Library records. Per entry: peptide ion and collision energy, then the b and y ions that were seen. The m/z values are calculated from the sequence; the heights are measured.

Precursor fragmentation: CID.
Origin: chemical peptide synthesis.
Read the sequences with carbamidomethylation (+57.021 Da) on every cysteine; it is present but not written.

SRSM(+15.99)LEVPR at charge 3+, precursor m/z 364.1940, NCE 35
122.574 1 b2^2+
136.589 34 y2^2+
166.090 3 b3^2+
175.119 56 y1
186.124 32 y3^2+
239.608 1 b4^2+
244.140 82 b2
250.645 35 y4^2+
272.172 546 y2
307.187 113 y5^2+
331.172 37 b3
360.671 1 b6^2+
371.240 999 y3
380.705 12 y6^2+
410.205 335 b7^2+
424.221 87 y7^2+
478.208 399 b4
500.283 471 y4
502.271 25 y8^2+
591.292 180 b5
613.367 71 y5
720.334 81 b6
760.402 1 y6
819.403 7 b7

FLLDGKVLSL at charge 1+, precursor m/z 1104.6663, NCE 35
374.244 16 b3
489.271 93 b4
546.292 70 b5
559.381 32 y5
616.403 117 y6
674.387 298 b6
731.430 54 y7
773.456 779 b7
844.514 116 y8
886.540 999 b8
957.598 20 y9
973.572 892 b9

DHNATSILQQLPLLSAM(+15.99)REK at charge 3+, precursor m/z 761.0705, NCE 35
253.093 362 b2
270.114 8 b5^2+
276.155 7 y2
290.150 5 y4^2+
325.668 8 y5^2+
367.136 140 b3
369.184 15 y6^2+
370.172 42 b7^2+
425.726 27 y7^2+
426.714 42 b8^2+
432.257 19 y3
438.173 148 b4
482.268 4 y8^2+
490.743 53 b9^2+
530.795 170 y9^2+
539.221 71 b5
554.773 138 b10^2+
579.292 44 y4
587.337 71 y10^2+
611.315 81 b11^2+
626.253 57 b6
650.329 65 y5
651.366 48 y11^2+
659.841 31 b12^2+
715.395 155 y12^2+
716.383 111 b13^2+
737.361 161 y6
771.937 206 y13^2+
772.925 39 b14^2+
816.441 16 b15^2+
828.479 158 y14^2+
850.445 84 y7
852.421 105 b8
871.995 541 y15^2+
958.038 999 y17^2+
963.529 53 y8
980.480 84 b9
1003.528 31 b18^2+
1060.582 584 y9
1068.049 92 b19^2+
1083.589 7 y19^2+
1108.538 75 b10
1173.666 51 y10
1221.622 81 b11
1301.725 28 y11
1318.675 7 b12
1429.783 5 y12
1431.759 9 b13
1542.867 9 y13
1544.843 5 b14

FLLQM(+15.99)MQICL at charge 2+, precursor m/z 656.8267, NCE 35
261.160 146 b2
292.133 712 y2
374.244 107 b3
405.217 661 y3
502.302 124 b4
533.275 456 y4
649.338 78 b5
664.316 62 y5
780.378 361 b6
811.351 265 y6
908.437 999 b7
939.410 211 y7
1021.521 987 b8
1052.494 122 y8
1165.578 7 y9
1181.552 83 b9

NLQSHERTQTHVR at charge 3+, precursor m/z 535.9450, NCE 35
175.119 11 y1
206.127 2 y3^2+
228.134 44 b2
274.187 5 y2
356.193 57 b3
371.204 3 y6^2+
411.246 10 y3
433.217 12 b7^2+
443.225 6 b4
449.254 45 y7^2+
483.741 8 b8^2+
512.294 28 y4
513.776 87 y8^2+
547.771 4 b9^2+
580.284 12 b5
582.305 107 y9^2+
598.294 6 b10^2+
625.821 485 y10^2+
640.353 9 y5
666.824 7 b11^2+
689.850 999 y11^2+
709.326 16 b6
716.358 12 b12^2+
741.400 21 y6
746.392 27 y12^2+
1026.544 1 y8
1094.534 2 b9
1195.581 1 b10

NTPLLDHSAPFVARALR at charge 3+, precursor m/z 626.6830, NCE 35
175.119 1 y1
180.124 1 y3^2+
216.098 29 b2
258.174 1 y4^2+
288.203 2 y2
293.693 1 y5^2+
313.151 3 b3
343.227 2 y6^2+
359.240 3 y3
396.206 1 b7^2+
426.235 7 b4
465.288 21 y8^2+
475.241 2 b9^2+
500.806 23 y9^2+
515.341 3 y4
523.767 8 b10^2+
539.319 10 b5
544.322 84 y10^2+
586.378 16 y5
597.301 6 b11^2+
612.852 148 y11^2+
646.835 1 b12^2+
654.346 5 b6
670.365 118 y12^2+
685.447 1 y6
726.907 174 y13^2+
783.449 129 y14^2+
791.405 9 b7
831.976 999 y15^2+
832.515 999 y7
852.465 15 b16^2+
878.437 3 b8
882.499 3 y16^2+
929.568 1 y8
949.474 2 b9
1000.605 1 y9
1046.526 1 b10
1087.637 2 y10
1193.595 1 b11
1224.696 1 y11
1339.723 1 y12

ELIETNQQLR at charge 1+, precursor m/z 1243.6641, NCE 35
356.218 6 b3
416.262 36 y3
485.261 33 b4
544.320 89 y4
586.308 17 b5
658.363 135 y5
700.351 25 b6
759.411 999 y6
828.410 45 b7
888.453 73 y7
956.468 52 b8
1001.537 83 y8
1069.552 30 b9
1114.621 708 y9

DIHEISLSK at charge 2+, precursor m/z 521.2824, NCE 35
147.113 2 y1
229.118 10 b2
234.145 26 y2
347.229 15 y3
348.172 68 b6^2+
366.177 139 b3
407.227 999 y7^2+
434.261 90 y4
463.769 390 y8^2+
495.220 89 b4
547.345 115 y5
608.304 43 b5
676.388 325 y6
695.336 25 b6
808.420 10 b7
813.446 162 y7
895.452 44 b8

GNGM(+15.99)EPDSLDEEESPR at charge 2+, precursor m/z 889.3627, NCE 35
272.172 127 y2
359.204 153 y3
488.246 202 y4
505.171 108 b5
617.289 195 y5
637.281 55 y11^2+
701.802 47 y12^2+
717.251 86 b7
746.332 104 y6
775.320 55 y13^2+
803.831 33 y14^2+
804.283 132 b8
861.358 432 y7
917.367 69 b9
974.443 83 y8
1032.394 151 b10
1061.475 261 y9
1161.436 89 b11
1176.501 103 y10
1273.554 999 y11
1290.479 23 b12
1402.597 62 y12
1506.554 256 b14